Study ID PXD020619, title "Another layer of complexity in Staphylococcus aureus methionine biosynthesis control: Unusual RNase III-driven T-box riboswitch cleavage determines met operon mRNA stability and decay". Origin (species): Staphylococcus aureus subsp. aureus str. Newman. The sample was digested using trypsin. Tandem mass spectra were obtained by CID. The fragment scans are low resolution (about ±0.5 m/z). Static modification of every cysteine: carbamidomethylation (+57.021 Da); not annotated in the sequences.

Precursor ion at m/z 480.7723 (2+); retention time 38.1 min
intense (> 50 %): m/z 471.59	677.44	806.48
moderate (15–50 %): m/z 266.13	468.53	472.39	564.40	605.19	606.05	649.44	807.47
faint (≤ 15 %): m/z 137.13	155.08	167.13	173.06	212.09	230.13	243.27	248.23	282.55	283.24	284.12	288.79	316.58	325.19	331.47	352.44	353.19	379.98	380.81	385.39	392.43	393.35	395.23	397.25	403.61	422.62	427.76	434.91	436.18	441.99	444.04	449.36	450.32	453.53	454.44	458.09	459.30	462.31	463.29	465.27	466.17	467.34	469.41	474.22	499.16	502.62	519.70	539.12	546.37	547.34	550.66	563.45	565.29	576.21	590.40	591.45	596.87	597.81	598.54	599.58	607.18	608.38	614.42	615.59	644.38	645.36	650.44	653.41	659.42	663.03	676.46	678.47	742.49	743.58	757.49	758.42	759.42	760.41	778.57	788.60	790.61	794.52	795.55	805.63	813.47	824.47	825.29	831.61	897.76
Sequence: R[Label:13C(6)15N(4)]WPNIEK[Label:13C(6)15N(2)], 99%
Modifications: a heavy SILAC label on R1 and a heavy SILAC label on K7
Molecular formula: C31[13C]12H67N7[15N]6O11
Precursor error: -0.7 ppm
Backbone bonds with an ion: 6 of 6
Source protein: Uncharacterized protein (NWMN_0347, A0A0H3K6W6)
Residues: 138-144
Species: Staphylococcus aureus
Residues whose order the peaks leave open: none
Interpreted peaks: 155.08 (y1), 284.12 (y2), 397.25 (y3), 608.38 (y5), 794.52 (y6), 353.19 (b2), 450.32 (b3), 564.40 (b4), 677.44 (b5), 806.48 (b6), 137.13 (y1-H2O), 266.13 (y2-H2O), 325.19 (a2), 649.44 (a5), 471.59 (parent-H2O++), 565.29 (b4 isotope), 678.47 (b5 isotope), 795.55 (y6 isotope), 807.47 (b6 isotope)